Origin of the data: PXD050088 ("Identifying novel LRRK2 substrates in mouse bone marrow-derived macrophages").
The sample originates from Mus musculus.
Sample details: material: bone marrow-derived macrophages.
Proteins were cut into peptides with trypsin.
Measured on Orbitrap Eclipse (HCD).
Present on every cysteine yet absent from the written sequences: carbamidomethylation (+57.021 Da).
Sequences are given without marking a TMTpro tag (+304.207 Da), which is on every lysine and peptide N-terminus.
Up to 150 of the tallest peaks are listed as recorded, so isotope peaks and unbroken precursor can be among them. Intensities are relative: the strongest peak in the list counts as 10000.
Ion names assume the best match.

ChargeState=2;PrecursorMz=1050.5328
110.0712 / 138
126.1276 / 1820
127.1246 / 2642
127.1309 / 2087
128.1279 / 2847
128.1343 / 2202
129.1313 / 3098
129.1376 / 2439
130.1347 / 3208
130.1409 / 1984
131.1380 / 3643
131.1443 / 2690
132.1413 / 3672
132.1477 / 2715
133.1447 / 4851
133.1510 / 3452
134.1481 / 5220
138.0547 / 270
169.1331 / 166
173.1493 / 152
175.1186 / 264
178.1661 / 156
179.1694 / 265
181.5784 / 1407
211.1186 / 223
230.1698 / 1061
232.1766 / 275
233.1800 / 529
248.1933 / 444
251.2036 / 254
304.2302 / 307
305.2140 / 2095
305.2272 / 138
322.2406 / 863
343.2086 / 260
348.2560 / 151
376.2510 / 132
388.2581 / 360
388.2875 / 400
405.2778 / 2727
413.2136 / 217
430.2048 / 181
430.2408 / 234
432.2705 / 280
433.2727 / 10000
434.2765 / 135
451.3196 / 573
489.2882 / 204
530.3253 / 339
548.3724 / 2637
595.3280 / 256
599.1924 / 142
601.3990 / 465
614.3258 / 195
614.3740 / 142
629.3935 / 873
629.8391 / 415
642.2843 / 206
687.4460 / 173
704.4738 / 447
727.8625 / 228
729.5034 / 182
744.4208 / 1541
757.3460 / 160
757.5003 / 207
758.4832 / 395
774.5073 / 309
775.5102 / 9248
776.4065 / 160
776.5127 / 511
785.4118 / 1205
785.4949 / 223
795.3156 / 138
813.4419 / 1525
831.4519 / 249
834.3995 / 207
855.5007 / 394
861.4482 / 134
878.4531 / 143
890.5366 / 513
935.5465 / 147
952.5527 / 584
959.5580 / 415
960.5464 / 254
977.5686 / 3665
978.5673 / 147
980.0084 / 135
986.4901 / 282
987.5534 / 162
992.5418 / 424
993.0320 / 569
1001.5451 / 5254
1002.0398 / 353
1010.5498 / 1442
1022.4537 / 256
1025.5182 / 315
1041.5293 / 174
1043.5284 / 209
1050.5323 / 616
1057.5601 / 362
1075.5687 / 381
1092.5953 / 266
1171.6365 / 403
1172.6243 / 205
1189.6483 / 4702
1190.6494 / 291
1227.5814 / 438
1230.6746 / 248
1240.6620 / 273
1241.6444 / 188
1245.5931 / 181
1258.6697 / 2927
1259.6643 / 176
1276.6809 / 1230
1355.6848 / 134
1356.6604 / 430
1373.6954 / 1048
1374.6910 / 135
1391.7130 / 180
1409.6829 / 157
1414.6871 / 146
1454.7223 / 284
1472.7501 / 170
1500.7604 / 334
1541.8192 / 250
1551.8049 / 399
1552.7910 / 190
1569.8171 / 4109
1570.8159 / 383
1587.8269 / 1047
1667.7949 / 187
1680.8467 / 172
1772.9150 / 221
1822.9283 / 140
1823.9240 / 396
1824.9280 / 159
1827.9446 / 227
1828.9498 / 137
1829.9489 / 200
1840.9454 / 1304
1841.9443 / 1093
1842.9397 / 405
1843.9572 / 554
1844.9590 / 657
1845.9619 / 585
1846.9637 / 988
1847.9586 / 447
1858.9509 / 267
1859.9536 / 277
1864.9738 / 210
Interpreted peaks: 451.32: y1+ +K | 548.37: y2+ +P | 704.47: y3+ +R | 775.51: y4+ +A | 890.54: y5+ +D | 977.57: y6+ +S | 489.29: y6++ | 1092.60: y7+ +D | 1189.65: y8+ +P | 595.33: y8++ | 1667.79: y12+ | 834.40: y12++ | 433.27: b1+ +Q | 530.33: b2+ +P | 629.39: b3+ +V | 744.42: b4+ +D | 687.45: y3-NH3+ | 757.50: y4-H2O+ | 758.48: y4-NH3+ | 959.56: y6-H2O+ | 960.55: y6-NH3+ | 1075.57: y7-NH3+ | 1171.64: y8-H2O+ | 1172.62: y8-NH3+ | 1258.67: y9-H3PO4+ | 629.84: y9-H3PO4++ | 1373.70: y10-H3PO4+ | 1569.82: y12-H3PO4+ | 785.41: y12-H3PO4++ | 813.44: b5-H3PO4+ | 1025.52: b7-H3PO4+ | 1227.58: b9-H3PO4+ | 1454.72: b11-H3PO4+ | 727.86: b11-H3PO4++ | 405.28: a1+ | 601.40: a3+ | 1001.55: prec-H3PO4++ | 1041.53: prec-H2O++ | 1050.53: prec++ | 430.20: internal-SDAR | 642.28: internal-PDSDAR | 305.21: whole tag | 126.13: reporter ion | 127.12: reporter ion | 127.13: reporter ion | 128.13: reporter ion | 128.13: reporter ion | 129.13: reporter ion | 129.14: reporter ion | 130.13: reporter ion | 130.14: reporter ion | 131.14: reporter ion | 131.14: reporter ion | 132.14: reporter ion | 132.15: reporter ion | 133.14: reporter ion | 133.15: reporter ion | 134.15: reporter ion | 434.28: b1+ isotope | 776.51: y4+ isotope | 978.57: y6+ isotope | 1002.04: prec-H3PO4++ isotope | 1190.65: y8+ isotope | 1259.66: y9-H3PO4+ isotope | 1374.69: y10-H3PO4+ isotope | 1570.82: y12-H3PO4+ isotope
Possible peptides:
#1 QPVDS[+79.9663]PDSDARPK (99%)
Modifications: phosphorylation on S5
Elemental formula: C74[13C]14H145N20[15N]4O32P
Precursor mass error: -1.7 ppm
Share of listed intensity explained: 79%
Protein's organism: Mus musculus
Observed mass: 2099.051 Da